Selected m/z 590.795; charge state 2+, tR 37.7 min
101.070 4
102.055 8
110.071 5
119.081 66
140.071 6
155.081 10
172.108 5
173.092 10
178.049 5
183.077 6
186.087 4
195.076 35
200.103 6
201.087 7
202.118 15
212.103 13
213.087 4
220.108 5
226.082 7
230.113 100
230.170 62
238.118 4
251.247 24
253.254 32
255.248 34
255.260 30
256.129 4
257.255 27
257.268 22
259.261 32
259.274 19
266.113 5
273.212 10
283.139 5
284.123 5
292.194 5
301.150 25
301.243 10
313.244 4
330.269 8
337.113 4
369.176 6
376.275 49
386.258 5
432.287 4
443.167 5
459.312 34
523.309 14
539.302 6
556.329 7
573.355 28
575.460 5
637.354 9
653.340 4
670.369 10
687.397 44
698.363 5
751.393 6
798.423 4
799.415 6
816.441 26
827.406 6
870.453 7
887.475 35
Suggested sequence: TQAENNM[Oxidation]K[TMT6plex] (99%)
Mods: oxidation on M7 and a TMT 6/10/11-plex tag on K8
Calculated monoisotopic mass: 1179.5757 Da
Matched intensity: 48%
Bonds covered: 6 of 7
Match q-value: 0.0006
Protein's organism: Mytilus galloprovincialis
Precursor neutral mass: 1179.575 Da
Explained peaks: 230.11 is b2; 230.17 is intact tag; 376.28 is y1; 687.40 is y4-CH4SO; 887.48 is y6-CH4SO; 459.31 is y2-CH4SO; 573.36 is y3-CH4SO; 816.44 is y5-CH4SO; 301.15 is b3; 202.12 is a2; 523.31 is y2; 212.10 is b2-H2O; 637.35 is y3; 102.06 is Imm-E; 751.39 is y4; 283.14 is b3-H2O; 284.12 is b3-NH3; 101.07 is Imm-Q; 213.09 is b2-NH3

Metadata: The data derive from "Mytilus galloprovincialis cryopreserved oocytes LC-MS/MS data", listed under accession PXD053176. Sampled organism(s): Mytilus galloprovincialis. The peptides result from digestion with trypsin. The mass spectrometer used for acquisition was LTQ Orbitrap Elite.